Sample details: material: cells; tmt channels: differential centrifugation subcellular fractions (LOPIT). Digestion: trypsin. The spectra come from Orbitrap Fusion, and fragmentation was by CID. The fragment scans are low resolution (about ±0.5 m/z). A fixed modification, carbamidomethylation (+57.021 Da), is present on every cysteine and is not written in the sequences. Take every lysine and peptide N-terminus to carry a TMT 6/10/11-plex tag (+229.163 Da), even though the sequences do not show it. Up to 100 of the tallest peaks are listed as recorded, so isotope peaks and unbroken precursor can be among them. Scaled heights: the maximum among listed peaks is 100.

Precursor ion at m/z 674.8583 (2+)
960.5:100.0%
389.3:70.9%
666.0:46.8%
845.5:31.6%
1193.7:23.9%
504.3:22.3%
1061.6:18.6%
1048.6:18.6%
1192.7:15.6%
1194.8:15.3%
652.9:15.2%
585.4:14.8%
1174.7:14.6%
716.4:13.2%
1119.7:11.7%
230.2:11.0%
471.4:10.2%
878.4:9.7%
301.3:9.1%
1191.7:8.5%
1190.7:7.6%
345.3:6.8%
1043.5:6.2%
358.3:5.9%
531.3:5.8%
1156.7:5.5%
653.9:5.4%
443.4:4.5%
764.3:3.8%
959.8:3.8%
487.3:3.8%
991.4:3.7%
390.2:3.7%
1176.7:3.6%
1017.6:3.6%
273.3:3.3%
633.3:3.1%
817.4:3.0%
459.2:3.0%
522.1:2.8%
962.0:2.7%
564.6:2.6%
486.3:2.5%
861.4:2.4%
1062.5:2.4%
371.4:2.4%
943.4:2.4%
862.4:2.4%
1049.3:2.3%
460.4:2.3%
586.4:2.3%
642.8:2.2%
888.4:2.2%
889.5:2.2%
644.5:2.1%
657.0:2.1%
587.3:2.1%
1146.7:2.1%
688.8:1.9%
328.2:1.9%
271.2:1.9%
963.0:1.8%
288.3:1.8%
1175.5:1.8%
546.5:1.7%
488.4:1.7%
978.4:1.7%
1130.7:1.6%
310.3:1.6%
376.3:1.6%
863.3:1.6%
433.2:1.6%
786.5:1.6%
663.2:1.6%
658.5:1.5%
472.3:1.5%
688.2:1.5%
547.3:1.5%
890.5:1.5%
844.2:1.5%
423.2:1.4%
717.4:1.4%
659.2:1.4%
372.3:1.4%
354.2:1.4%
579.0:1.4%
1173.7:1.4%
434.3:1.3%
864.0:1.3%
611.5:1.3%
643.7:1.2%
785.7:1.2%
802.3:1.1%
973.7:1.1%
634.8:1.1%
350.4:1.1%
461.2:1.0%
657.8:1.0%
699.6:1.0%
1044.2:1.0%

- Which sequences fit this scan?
  AGLNMEDTIR, 99%

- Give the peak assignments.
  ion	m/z
y3	389.3
y4	504.3
y5	633.3
y7	878.4
y9	1048.6
b1	301.3
b2	358.3
b3	471.4
b4	585.4
b5	716.4
b6	845.5
b7	960.5
b8	1061.6
b9	1174.7
y3-H2O	371.4
y4-H2O	486.3
y7-NH3	861.4
b7-NH3	943.4
b8-H2O	1043.5
b9-H2O	1156.7
a1	273.3
a3	443.4
a9	1146.7
parent-H2O 2+	666.0
y3 M+1	390.2
b3 M+1	472.3
b4 M+1	586.4
b5 M+1	717.4
b8 M+1	1062.5

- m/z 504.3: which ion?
  m/z 504.3 represents y4, namely the last 4 residues (DTIR), charge 1+.

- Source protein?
  2-hydroxy-3-oxopropionate reductase (PAPYR_5753, A0ABQ8UJZ9), residues 200 to 209.